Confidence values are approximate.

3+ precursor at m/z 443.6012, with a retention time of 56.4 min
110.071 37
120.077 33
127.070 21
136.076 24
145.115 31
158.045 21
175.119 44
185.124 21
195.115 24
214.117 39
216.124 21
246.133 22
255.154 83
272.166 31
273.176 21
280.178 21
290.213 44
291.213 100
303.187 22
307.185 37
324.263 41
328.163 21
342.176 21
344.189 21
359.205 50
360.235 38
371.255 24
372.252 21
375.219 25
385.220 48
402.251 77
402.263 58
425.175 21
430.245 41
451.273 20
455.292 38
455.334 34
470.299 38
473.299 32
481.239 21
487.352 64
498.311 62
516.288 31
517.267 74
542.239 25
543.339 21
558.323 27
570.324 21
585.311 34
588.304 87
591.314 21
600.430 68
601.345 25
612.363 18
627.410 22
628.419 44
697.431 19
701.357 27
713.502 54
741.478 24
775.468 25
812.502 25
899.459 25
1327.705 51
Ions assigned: {"588.30": "y(6)", "517.27": "y(5)", "487.35": "a(3)", "498.31": "b(3)-NH3", "402.26": "b(2)", "359.21": "y(3)", "385.22": "b(2)-NH3", "628.42": "b(4)", "175.12": "y(1)", "430.25": "y(4)", "272.17": "y(2)", "371.26": "b(5)^2+", "342.18": "y(3)-NH3"}
Match: (+144.10)-TRLILASASPR
Probability: 0.99
Lower-ranked matches: -
Calculated mass: 1327.8058 Da; Precursor error: -18.0 ppm; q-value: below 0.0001; Observed mass: 1327.782 Da

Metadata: Sample organism: Acidithiobacillus ferrooxidans ATCC 53993. Cells washed, sonicated; proteins precipitated, reduced (TCEP), alkylated (MMTS), trypsin-digested, iTRAQ 4-plex labelled (114 control, 115 adapted 100 mM CdSO4, 116 75 mM CdSO4 shock), pooled; nanoLC C18 250 min gradient, TripleTOF 5600 IDA. Recorded for this sample: strain: ATCC 53993; material: cells; itraq mix: control (114), adapted to 100 mM CdSO4 (115), 60 min shock in 75 mM CdSO4 (116). Proteolysis was carried out with trypsin. MS/MS acquired on TripleTOF 5600.